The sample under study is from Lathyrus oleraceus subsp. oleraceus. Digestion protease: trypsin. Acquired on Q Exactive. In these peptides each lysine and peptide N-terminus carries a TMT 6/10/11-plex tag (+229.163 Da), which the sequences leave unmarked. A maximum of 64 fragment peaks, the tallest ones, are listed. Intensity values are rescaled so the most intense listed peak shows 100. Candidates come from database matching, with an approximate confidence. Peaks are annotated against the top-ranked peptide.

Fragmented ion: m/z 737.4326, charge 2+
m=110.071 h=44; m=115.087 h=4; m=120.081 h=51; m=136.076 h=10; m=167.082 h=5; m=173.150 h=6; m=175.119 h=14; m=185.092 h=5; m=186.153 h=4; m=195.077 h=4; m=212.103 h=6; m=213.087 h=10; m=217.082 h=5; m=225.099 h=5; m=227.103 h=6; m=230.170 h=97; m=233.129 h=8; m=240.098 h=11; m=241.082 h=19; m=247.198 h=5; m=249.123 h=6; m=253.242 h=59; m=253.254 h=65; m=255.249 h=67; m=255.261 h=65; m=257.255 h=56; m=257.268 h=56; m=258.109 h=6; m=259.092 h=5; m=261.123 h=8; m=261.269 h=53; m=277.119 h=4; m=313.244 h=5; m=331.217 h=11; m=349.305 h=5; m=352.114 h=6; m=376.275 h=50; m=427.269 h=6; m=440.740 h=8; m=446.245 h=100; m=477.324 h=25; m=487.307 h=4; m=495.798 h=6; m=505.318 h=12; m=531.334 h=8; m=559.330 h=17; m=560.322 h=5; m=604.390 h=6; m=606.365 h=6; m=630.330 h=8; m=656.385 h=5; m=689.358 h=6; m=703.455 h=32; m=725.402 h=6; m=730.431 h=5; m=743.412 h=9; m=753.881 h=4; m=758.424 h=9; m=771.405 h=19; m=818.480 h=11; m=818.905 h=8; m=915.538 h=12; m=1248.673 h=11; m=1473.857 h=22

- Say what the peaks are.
  376.28	y1
505.32	y2
604.39	y3
703.46	y4
818.48	y5
915.54	y6
331.22	b1
446.25	b2
559.33	b3
656.39	b4
771.41	b5
487.31	y2-H2O
531.33	a3
743.41	a5
1473.86	precursor
230.17	intact tag

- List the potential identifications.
  TDLPN(deam)VVEK
Confidence: 0.99

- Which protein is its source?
  Alcohol dehydrogenase 1 (P12886, Pisum sativum), residues 330 to 338; the same sequence is also encoded elsewhere (other genes: 9).

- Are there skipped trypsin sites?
  None present.

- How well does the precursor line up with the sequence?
  m/z calculated: 737.4319. Resulting error: +1.0 ppm.

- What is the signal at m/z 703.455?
  m/z 703.455 = y4; the last 4 residues (VVEK), charge 1+.